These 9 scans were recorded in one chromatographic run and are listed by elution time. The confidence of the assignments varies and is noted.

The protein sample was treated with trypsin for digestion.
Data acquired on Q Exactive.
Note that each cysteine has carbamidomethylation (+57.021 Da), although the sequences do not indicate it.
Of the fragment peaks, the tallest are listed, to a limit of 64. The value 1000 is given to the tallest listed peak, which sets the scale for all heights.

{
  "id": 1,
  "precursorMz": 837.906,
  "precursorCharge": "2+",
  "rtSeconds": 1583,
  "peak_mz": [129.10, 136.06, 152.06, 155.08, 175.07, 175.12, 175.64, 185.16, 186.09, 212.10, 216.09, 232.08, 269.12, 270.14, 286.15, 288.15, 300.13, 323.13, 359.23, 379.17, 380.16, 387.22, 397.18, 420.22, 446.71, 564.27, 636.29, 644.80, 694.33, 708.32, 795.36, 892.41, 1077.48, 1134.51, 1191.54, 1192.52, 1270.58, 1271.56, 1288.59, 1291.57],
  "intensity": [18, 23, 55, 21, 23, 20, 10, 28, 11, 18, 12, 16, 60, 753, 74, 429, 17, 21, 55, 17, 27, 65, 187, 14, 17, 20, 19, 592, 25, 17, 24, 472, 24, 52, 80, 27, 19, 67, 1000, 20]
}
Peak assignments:
y11+	1288.59
b3-H2O+	270.14
y11++	644.80
b3+	288.15
y11-NH3+	1271.56
b4+	387.22
a4+	359.23
y12++	694.33
y11-H2O+	1270.58
y1-H2O+	129.10
Possible identities:
- VTSVSQFEGADIMYK: low, 60%
- another sequence or form: low, 40%
Observed mass: 1673.797 Da

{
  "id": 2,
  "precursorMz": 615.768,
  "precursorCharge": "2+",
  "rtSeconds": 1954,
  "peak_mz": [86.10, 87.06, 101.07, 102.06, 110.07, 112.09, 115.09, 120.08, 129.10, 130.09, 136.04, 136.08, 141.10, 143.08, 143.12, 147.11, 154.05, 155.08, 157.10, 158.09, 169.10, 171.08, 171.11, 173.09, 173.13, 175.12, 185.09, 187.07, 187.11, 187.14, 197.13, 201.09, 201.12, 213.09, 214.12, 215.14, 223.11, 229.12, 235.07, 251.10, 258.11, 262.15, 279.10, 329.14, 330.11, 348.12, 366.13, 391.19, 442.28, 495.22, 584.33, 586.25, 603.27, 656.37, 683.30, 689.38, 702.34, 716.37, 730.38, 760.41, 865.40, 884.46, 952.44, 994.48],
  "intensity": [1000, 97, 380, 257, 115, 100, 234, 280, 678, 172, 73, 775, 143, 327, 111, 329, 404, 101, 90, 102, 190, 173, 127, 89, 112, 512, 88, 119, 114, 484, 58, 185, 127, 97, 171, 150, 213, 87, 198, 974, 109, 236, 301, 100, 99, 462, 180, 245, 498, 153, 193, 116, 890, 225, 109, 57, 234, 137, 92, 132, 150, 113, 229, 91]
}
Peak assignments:
a2+	251.10
y5+	603.27
Y immonium	136.08
y1+	175.12
b3-H2O+	348.12
b2+	279.10
E immonium	102.06
y3+	391.19
y2+	262.15
y6+	702.34
y8+	952.44
b3+	366.13
y7+	865.40
y5-NH3+	586.25
y1-NH3+	158.09
R-NH3 immonium	112.09
Possible identities:
- DYSYVPDESR: high, 99%
Share of listed intensity explained: 38%
Observed mass: 1229.521 Da
Order not fixed by the main ion series: D1-Y2, P6-D7

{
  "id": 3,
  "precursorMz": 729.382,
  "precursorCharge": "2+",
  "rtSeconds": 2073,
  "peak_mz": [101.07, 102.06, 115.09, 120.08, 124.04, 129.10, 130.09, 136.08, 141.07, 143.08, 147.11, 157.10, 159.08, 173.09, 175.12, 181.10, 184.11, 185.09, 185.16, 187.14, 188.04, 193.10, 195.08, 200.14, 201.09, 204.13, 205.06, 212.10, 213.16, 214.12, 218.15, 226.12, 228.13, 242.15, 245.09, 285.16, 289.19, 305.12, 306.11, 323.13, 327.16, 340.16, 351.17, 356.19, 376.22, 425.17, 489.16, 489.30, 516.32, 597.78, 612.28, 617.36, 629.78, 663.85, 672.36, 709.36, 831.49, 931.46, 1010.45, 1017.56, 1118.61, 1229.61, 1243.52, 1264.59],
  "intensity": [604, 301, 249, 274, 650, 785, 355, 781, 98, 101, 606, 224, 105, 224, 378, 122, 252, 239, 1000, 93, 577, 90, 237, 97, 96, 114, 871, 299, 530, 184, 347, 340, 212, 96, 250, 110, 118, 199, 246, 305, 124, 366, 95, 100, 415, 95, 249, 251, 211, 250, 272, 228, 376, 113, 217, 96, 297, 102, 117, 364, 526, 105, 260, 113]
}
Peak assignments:
y1-H2O+	129.10
y1+	147.11
Q immonium	101.07
y11+	1118.61
y4+	376.22
b3+	340.16
y10+	1017.56
y1-NH3+	130.09
y2+	218.15
b3-NH3+	323.13
E immonium	102.06
b2+	212.10
y8+	831.49
a2+	184.11
y5+	489.30
b2-NH3+	195.08
y6+	617.36
y13++	672.36
PQT internal	327.16
y3+	289.19
y13-NH3++	663.85
y2-H2O+	200.14
Possible identities:
- NPQTGETIQISAAK: high, 99%
Share of listed intensity explained: 40%
Observed mass: 1456.749 Da
Order not fixed by the main ion series: G5-E6, T7-I8

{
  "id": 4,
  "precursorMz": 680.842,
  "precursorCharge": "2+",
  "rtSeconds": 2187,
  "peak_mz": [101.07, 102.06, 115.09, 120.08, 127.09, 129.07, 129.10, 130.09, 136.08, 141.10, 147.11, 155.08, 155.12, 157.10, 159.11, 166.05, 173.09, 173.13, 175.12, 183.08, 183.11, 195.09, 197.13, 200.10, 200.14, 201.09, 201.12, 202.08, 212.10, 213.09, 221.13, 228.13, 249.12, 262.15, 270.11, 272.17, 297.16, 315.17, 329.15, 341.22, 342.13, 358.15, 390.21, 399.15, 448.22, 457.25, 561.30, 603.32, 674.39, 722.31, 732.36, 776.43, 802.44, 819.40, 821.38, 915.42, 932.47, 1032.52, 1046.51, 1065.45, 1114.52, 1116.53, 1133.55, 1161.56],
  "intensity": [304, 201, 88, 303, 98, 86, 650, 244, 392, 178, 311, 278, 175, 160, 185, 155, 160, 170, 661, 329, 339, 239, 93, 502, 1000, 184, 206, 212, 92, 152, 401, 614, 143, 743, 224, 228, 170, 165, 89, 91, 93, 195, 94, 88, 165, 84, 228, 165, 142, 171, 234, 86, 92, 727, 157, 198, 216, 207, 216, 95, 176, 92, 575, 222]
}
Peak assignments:
a2+	200.14
y8+	819.40
y1+	175.12
b2+	228.13
y11+	1133.55
y7+	732.36
y9+	932.47
y10+	1046.51
E immonium	102.06
b3-H2O+	297.16
b3+	315.17
y6+	603.32
y4+	390.21
y11-NH3+	1116.53
Possible identities:
- NLSNISENVSGAR: high, 99%
Share of listed intensity explained: 33%
Observed mass: 1359.669 Da
Order not fixed by the main ion series: N1-L2, N8-V9, S10-A12

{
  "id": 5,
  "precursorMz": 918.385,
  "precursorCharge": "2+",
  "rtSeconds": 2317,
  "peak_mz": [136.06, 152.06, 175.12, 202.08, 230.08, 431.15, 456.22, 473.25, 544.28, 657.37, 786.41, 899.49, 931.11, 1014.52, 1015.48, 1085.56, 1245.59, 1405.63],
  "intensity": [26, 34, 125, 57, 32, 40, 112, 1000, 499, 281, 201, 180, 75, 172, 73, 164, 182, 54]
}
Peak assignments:
y4+	473.25
y5+	544.28
y6+	657.37
y7+	786.41
y11+	1245.59
y8+	899.49
y9+	1014.52
y10+	1085.56
y1+	175.12
y4-NH3+	456.22
b2+	202.08
y12+	1405.63
b4+	431.15
ND internal	230.08
Possible identities:
- SNDNCCADLELAPSNR: high, 99%
Share of listed intensity explained: 94%
Observed mass: 1834.755 Da
Order not fixed by the main ion series: S1-N2, D3-N4, P13-N15

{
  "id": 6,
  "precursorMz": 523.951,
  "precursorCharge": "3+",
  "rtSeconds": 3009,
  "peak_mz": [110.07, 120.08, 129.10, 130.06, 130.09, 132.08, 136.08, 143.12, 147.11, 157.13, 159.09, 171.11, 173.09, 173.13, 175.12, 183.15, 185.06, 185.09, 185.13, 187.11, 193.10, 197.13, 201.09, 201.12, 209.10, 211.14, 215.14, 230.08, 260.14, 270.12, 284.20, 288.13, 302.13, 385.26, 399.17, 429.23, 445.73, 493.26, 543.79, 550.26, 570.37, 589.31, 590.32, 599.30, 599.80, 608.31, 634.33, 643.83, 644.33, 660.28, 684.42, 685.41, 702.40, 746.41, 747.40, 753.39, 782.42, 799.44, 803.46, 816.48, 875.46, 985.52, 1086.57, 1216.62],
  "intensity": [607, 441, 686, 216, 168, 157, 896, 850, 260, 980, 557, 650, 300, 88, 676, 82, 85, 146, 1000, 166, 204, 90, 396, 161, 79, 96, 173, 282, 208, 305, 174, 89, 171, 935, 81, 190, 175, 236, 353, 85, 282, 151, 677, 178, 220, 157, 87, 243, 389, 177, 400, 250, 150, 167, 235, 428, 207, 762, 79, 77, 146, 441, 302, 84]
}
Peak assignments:
b2+	185.13
a2+	157.13
y3+	385.26
AV-CO internal	143.12
y7+	799.44
y1+	175.12
AV internal	171.11
W immonium	159.09
y8+	985.52
b7-H2O+	753.39
y6+	684.42
AE internal	201.09
y9++	543.79
TW-H2O internal	270.12
y9+	1086.57
AE-CO internal	173.09
y5+	570.37
DN internal	230.08
y11++	643.83
y8++	493.26
y10-H2O++ M+1	599.80
TW-CO internal	260.14
y7-NH3+	782.42
y10-H2O++	599.30
b3+	284.20
AET internal	302.13
y10++	608.31
PI internal	211.14
TW internal	288.13
PI-CO internal	183.15
Possible identities:
- LAVAETWDNGKPIR: high, 99%
Share of listed intensity explained: 60%
Observed mass: 1568.831 Da
Order not fixed by the main ion series: L1-A2, G10-K11, P12-I13

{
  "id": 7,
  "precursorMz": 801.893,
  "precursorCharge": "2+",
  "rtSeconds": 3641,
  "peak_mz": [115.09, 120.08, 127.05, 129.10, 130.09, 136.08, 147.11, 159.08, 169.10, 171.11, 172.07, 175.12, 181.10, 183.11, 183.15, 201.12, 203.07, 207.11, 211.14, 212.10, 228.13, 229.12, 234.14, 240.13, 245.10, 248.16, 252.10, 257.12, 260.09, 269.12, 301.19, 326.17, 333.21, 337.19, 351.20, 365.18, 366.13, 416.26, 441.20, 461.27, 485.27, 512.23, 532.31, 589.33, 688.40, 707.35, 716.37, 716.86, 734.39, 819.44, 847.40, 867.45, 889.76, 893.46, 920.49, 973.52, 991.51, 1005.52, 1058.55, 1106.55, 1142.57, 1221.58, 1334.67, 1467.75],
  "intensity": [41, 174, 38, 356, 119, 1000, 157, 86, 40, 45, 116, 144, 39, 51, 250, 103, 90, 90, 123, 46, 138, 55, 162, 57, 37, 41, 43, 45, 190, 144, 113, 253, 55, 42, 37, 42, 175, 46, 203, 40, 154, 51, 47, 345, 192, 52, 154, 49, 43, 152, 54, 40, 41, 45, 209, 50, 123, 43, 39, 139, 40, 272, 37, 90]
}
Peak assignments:
y1-H2O+	129.10
y6+	589.33
y12+	1221.58
PLD internal	326.17
y9+	920.49
PLDD internal	441.20
y7+	688.40
y2+	234.14
y1+	147.11
y14++	716.37
y8+	819.44
b3+	269.12
y11+	1106.55
VGA internal	228.13
y10+	991.51
y1-NH3+	130.09
b2+	172.07
y3+	333.21
y14-H2O++	707.35
PLDDA internal	512.23
y10-H2O+	973.52
y5+	532.31
GAQ internal	257.12
b3-NH3+	252.10
b4-NH3+	365.18
y4+	461.27
y13+	1334.67
Possible identities:
- GNPLDDATMVGAQVSK: high, 99%
Share of listed intensity explained: 49%
Observed mass: 1601.771 Da
Order not fixed by the main ion series: G1-N2

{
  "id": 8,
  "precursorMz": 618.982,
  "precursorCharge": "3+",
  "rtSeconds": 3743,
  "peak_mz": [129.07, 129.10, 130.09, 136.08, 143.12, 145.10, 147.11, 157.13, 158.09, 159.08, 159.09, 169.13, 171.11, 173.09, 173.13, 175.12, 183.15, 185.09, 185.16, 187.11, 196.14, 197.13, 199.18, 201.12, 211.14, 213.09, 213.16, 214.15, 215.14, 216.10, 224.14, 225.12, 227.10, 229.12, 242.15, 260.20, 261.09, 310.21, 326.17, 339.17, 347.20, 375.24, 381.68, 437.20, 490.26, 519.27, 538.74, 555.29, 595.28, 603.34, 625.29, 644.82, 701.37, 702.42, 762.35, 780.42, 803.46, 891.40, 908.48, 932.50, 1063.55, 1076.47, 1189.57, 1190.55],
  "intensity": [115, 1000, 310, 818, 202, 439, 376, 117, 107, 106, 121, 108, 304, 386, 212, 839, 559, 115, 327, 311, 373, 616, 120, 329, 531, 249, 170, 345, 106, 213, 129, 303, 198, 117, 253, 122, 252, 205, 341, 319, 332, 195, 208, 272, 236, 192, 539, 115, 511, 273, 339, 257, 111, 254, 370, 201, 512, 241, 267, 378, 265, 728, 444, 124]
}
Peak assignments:
y1+	175.12
Y immonium	136.08
y9+	1076.47
y9++	538.74
y10++	595.28
y10+	1189.57
y6+	762.35
a2+	214.15
LDP internal	326.17
y5+	625.29
y3+	347.20
b3-H2O+	339.17
b2-NH3+	225.12
b4-NH3+	437.20
y11++	644.82
b2+	242.15
y7+	891.40
y6++	381.68
PLV internal	310.21
b2-H2O+	224.14
y12++	701.37
y1-NH3+	158.09
Possible identities:
- QLDPLVIGQEHYDTAR: high, 99%
Share of listed intensity explained: 41%
Observed mass: 1853.924 Da
Order not fixed by the main ion series: Q1-L2, D3-P4, G8-Q9, Y12-D13, T14-A15

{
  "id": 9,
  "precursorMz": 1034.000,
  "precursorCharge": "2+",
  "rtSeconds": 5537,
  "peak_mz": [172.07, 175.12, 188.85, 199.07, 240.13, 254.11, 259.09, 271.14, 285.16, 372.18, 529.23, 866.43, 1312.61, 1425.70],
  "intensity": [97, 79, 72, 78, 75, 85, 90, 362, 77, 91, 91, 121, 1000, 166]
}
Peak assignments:
y11+	1312.61
b3+	271.14
y12+	1425.70
y7+	866.43
b2+	172.07
EEI internal	372.18
b5+	529.23
EE internal	259.09
b3-NH3+	254.11
Possible identities:
- NGVEEILPYGELSDFEQK: fairly high, 90%
Share of listed intensity explained: 85%
Observed mass: 2065.985 Da
Order not fixed by the main ion series: N1-G2, P8-E11, L12-K18